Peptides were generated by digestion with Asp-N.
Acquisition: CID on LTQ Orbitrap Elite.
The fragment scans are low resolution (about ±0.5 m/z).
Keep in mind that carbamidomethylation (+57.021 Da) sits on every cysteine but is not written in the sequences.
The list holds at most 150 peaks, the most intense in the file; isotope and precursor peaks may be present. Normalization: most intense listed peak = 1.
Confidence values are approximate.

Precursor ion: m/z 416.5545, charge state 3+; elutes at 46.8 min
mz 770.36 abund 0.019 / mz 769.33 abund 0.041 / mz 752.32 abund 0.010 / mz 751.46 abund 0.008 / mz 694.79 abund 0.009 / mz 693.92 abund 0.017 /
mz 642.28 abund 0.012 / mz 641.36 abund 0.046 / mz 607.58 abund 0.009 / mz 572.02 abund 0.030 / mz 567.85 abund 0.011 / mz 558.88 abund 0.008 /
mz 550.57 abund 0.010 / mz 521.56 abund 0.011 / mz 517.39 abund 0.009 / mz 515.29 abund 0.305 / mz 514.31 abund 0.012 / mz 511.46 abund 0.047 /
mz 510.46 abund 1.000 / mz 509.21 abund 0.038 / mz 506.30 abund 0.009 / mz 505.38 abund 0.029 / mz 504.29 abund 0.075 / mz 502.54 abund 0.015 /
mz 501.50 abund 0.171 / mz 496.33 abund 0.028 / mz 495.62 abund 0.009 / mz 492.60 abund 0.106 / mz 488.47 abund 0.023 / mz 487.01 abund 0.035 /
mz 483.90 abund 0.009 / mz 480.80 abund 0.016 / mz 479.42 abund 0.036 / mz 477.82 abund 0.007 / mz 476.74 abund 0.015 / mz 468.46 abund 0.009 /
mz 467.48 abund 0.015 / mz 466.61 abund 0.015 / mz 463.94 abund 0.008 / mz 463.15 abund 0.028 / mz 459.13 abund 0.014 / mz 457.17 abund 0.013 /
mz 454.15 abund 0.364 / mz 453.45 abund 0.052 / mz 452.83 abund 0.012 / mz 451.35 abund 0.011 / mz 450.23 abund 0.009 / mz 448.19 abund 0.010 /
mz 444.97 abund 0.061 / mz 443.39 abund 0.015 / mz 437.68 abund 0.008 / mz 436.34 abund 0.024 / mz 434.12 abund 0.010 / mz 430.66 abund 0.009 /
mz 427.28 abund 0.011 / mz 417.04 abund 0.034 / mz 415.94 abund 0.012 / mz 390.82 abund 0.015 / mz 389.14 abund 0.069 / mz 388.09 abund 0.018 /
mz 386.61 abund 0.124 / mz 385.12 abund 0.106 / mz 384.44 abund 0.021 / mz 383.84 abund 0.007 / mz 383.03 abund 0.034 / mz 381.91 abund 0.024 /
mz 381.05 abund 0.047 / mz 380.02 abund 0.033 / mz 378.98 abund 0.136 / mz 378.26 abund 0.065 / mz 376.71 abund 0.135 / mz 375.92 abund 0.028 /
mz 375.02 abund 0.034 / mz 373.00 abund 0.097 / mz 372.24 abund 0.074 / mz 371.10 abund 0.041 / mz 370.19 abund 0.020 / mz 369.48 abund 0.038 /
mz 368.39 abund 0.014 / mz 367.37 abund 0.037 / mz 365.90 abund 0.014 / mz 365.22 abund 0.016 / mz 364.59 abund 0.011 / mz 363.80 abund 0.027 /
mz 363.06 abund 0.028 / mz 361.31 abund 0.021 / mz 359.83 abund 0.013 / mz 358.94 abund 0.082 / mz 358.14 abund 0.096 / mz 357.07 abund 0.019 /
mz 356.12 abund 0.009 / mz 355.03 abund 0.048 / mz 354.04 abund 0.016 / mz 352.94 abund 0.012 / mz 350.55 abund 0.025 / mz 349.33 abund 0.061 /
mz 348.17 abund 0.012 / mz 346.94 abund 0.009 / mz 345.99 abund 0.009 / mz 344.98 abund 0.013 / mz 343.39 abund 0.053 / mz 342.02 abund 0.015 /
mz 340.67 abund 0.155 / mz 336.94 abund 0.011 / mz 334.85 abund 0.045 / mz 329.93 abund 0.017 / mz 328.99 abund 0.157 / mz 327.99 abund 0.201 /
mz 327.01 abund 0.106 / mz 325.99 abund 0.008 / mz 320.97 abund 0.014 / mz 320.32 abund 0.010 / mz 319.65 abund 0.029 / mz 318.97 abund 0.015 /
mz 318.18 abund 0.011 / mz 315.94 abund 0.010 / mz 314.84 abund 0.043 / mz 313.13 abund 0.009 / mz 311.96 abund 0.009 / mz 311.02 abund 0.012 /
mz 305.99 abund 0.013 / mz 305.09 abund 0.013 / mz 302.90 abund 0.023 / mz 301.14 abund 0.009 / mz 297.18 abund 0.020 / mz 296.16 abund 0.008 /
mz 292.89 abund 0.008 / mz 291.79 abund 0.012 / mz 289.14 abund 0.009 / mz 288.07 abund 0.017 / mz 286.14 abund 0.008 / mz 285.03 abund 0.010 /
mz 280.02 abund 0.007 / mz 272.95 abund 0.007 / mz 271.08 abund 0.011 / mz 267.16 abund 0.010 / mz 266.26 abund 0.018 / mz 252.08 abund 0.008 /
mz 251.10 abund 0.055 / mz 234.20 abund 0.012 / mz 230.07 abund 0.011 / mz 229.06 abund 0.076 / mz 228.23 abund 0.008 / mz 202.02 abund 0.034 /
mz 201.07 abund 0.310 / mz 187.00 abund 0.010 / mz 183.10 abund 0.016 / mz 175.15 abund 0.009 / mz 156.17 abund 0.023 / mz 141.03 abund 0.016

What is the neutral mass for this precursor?
The m/z less the proton mass (1.00728), all multiplied by 3, is 1246.642 Da.

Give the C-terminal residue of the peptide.
L/I (leucine or isoleucine).

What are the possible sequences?
DIIHQHSERL
Conf.: 99%

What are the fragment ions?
[(510.46, "y8^2+"), (454.15, "y7^2+"), (201.07, "a2"), (501.50, "y8-H2O^2+"), (340.67, "y8^3+"), (385.12, "y6^2+"), (373.00, "b6^2+ or b9^3+"), (229.06, "b2"), (504.29, "y4"), (641.36, "y5"), (769.33, "y6"), (505.38, "y4 isotope"), (770.36, "y6 isotope"), (642.28, "y5 isotope")]

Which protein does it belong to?
Uncharacterized ABC transporter ATP-binding protein C29A3.09c (SPBC29A3.09c, O59672), residues 420 to 429.

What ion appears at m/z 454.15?
m/z 454.15 represents y7^2+, namely the last 7 residues (HQHSERL), charge 2+.

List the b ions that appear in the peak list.
b2.

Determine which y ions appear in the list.
y4, y5, y6, y7 and y8.